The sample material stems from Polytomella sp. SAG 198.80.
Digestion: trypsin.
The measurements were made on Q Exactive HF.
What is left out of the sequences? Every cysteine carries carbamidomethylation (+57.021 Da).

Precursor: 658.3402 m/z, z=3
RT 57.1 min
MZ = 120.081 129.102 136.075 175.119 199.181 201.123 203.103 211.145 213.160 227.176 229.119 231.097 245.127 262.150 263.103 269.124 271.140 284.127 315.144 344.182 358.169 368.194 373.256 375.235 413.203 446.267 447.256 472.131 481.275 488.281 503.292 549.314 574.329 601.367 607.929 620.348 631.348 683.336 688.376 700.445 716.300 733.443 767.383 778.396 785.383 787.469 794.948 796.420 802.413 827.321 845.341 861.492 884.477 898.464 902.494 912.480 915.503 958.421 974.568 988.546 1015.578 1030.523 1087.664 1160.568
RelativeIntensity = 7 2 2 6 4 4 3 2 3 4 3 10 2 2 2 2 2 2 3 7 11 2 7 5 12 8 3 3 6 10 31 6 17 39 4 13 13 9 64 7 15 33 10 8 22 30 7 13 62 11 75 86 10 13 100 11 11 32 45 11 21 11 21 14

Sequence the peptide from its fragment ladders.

The precursor's neutral mass is 1971.999 Da, given m/z 658.3402 and charge 3+.

Start at 19.018 (water plus a proton) and follow the y series from the C-terminus:
y1 175.119: +156.101 = R
y2 262.150: +87.031 = S
y3 375.235: +113.085 = L/I
y4 446.267: +71.032 = A
y5 503.292: +57.025 = G
y6 574.329: +71.037 = A
y7 631.348: +57.019 = G
y8 688.376: +57.028 = G
y9 802.413: +114.037 = N
y10 915.503: +113.090 = L/I
y11 1030.523: +115.020 = D
From the last y ion to the whole peptide (MH+): 942.48 = a stretch that the mass alone does not identify

For the b series, read from the N-terminus and start from a proton (1.007):
b? 271.140: +270.133 = a gap (could be N + R, in either order)
b? 368.194: +97.054 = P
b? 481.275: +113.081 = L/I
b? 683.336: +202.061 = a gap (could be A + M, or D + S, in either order)
b? 796.420: +113.084 = L/I

b 796.420 plus y 1030.523 differs from the neutral mass plus two protons by 147.07 = F

Combined: [gap 270.133]PL[gap 202.061]LFDLNGGAGALSR. These steps give only the mass of each gap. Mass does not tell L from I, so L stands for either.

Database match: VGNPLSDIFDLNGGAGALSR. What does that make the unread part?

VGN weighs 270.133, for the gap of 270.133.
SD weighs 202.059, for the gap of 202.061.
Calculated mass 1972.001 Da; observed 1971.999 Da.

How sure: very high, 99%
What each peak is: 175.119 = y1, 262.150 = y2, 375.235 = y3, 446.267 = y4, 503.292 = y5, 574.329 = y6, 631.348 = y7, 688.376 = y8, 802.413 = y9, 915.503 = y10, 1030.523 = y11, 271.140 = b3, 368.194 = b4, 481.275 = b5, 683.336 = b7, 796.420 = b8, 245.127 = y2-NH3, 785.383 = y9-NH3, 898.464 = y10-NH3, 1160.568 = y12-NH3, 778.396 = b8-H2O, 129.102 = a2, 269.124 = internal GNP, 413.203 = internal PLSD, 120.081 = imm F